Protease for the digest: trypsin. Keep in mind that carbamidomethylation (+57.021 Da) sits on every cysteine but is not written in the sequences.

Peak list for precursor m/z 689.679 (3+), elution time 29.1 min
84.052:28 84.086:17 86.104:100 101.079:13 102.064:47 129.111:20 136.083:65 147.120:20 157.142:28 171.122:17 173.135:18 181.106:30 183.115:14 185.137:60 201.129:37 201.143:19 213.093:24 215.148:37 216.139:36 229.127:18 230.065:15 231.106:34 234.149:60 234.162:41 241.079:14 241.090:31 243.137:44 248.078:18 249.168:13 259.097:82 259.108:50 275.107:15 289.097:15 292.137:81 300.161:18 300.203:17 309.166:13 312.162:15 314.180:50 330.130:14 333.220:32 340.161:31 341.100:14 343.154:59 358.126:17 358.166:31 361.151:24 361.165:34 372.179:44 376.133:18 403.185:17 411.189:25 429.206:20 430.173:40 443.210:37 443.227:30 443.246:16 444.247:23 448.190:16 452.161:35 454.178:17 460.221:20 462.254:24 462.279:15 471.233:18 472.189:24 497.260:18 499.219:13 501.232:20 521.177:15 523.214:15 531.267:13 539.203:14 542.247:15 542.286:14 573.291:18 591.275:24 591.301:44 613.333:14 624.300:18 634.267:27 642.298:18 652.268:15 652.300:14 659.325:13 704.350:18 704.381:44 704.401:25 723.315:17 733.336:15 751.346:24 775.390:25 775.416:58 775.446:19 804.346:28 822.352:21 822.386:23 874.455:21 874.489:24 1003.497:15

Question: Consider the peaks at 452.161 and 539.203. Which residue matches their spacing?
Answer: The separation is 87.042, consistent with serine (S) at residue mass 87.032.

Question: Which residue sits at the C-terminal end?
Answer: K = lysine.

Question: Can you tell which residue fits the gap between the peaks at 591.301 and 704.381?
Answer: A gap of 113.080 fits leucine or isoleucine (L/I), residue mass 113.084.

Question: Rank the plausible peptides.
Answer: YQCSIVAIEEVALEEVSK (confidence 99%)

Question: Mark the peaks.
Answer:
216.14 → y2-H2O
234.15 → y2
275.11 → b2-NH3
292.14 → b2
300.16 → internal-EVA
333.22 → y3
358.17 → internal-EEV
361.15 → internal-CSI
372.18 → internal-IEE
376.13 → internal-QCS
429.21 → internal-EEVA
443.21 → internal-AIEE
444.25 → y4-H2O
452.16 → b3
460.22 → internal-CSIV
462.25 → y4
521.18 → b4-H2O
539.20 → b4
573.29 → y5-H2O
591.30 → y5
634.27 → b5-H2O
652.27 → b5
704.38 → y6
733.34 → b6-H2O
751.35 → b6
775.42 → y7
804.35 → b7-H2O
822.39 → b7
874.49 → y8
1003.50 → y9

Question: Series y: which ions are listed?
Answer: y2, y3, y4, y5, y6, y7, y8 and y9.

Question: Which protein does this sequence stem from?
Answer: UTP--glucose-1-phosphate uridylyltransferase (BB451_07950, A0AB73QHY2, Helicobacter pylori), residues 152 to 169 (not unique: other genes encoding it, 17).

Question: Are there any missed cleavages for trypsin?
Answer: Count: 0.

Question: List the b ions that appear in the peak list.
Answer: b2, b3, b4, b5, b6 and b7.